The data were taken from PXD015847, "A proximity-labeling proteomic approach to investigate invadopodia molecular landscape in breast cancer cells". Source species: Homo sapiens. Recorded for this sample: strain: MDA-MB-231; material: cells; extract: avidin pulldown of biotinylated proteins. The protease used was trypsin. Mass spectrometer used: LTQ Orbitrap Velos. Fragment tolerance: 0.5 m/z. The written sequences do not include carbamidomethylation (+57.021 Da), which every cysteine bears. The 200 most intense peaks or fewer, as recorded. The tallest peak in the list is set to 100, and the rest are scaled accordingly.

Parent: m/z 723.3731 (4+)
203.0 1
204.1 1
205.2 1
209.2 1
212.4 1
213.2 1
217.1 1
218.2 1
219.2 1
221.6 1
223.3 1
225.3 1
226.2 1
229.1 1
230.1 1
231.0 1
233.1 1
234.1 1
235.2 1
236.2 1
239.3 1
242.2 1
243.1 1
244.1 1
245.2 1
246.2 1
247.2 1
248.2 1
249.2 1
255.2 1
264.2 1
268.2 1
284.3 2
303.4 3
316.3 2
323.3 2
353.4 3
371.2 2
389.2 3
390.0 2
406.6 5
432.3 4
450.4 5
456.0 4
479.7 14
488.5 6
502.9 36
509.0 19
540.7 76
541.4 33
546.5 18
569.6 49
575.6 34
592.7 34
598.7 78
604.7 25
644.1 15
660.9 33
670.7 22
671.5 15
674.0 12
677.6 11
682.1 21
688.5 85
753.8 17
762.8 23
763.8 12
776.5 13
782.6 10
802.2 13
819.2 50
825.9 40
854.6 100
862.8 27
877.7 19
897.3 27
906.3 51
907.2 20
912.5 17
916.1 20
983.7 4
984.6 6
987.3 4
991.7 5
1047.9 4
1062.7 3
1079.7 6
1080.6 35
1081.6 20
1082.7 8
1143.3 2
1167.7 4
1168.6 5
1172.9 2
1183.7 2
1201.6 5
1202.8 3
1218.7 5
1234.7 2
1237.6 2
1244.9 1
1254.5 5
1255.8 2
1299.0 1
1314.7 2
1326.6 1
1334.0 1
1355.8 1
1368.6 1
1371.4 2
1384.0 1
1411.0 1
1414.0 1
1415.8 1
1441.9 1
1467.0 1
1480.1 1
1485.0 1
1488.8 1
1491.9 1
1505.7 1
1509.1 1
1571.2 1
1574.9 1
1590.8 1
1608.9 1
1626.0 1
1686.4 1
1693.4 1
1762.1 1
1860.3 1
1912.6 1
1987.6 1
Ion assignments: y3 at 303.4, b3 at 323.3, y4 at 432.3, b14^3+ at 456.0, b15^3+ at 479.7, b16^3+ at 509.0, y10^2+ at 540.7, b17^3+ at 546.5, b18^3+ at 575.6, b19^3+ at 604.7, b16^2+ at 762.8, b17^2+ at 819.2, b18^2+ at 862.8, b19^2+ at 906.3, y8 at 912.5, b22^2+ at 1047.9, y10 at 1080.6, y10 13C at 1081.6, y11 at 1167.7, b24^2+ at 1172.9, y12 at 1254.5
Putative peptide: KPPRPGAPGHLGSLASLSSPADSYN[+0.9840]EGVK [75%]